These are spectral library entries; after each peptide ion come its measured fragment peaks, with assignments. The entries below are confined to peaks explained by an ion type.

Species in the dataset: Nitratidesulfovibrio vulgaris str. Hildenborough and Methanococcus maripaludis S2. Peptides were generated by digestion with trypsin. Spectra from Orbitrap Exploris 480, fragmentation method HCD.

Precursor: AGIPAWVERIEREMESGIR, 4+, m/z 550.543
129.066 ... 11 (b2) / 141.103 ... 29 (int. PA-CO) / 169.098 ... 20 (int. PA) / 175.120 ... 21 (y1)
242.152 ... 25 (b3) / 432.258 ... 17 (y4) / 489.247 ... 15 (y8^2) / 490.256 ... 157 (y16^4)
490.506 ... 172 (y16^4+i) / 535.281 ... 23 (y13^3) / 597.308 ... 117 (y14^3) / 620.987 ... 160 (y15^3)
653.338 ... 999 (y16^3) / 688.364 ... 15 (y11^2) / 691.036 ... 19 (y17^3) / 710.040 ... 51 (y18^3)
793.906 ... 19 (y13-NH3^2) / 886.946 ... 32 (y14-NH3^2)
Estimated confidence: 0.99

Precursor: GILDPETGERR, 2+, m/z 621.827
143.118 ... 57 (a2) / 171.113 ... 39 (b2) / 175.119 ... 82 (y1) / 284.198 ... 44 (b3)
309.670 ... 25 (y5^2) / 331.221 ... 34 (y2) / 399.226 ... 10 (b4) / 413.714 ... 17 (y7-H2O^2)
414.205 ... 42 (y7-NH3^2) / 422.718 ... 999 (y7^2) / 471.721 ... 12 (y8-NH3^2) / 480.233 ... 27 (y8^2)
514.218 ... 13 (int. PETGE) / 536.773 ... 31 (y9^2) / 601.306 ... 12 (y5-NH3) / 612.826 ... 27 (precursor-H2O^2)
613.329 ... 29 (precursor-H2O^2+i) / 618.334 ... 23 (y5) / 670.315 ... 17 (int. PETGER) / 827.403 ... 43 (y7-NH3)
844.431 ... 54 (y7) / 912.432 ... 12 (b9) / 942.424 ... 20 (y8-NH3) / 959.458 ... 12 (y8)
1068.537 ... 17 (b10)
Estimated confidence: 0.99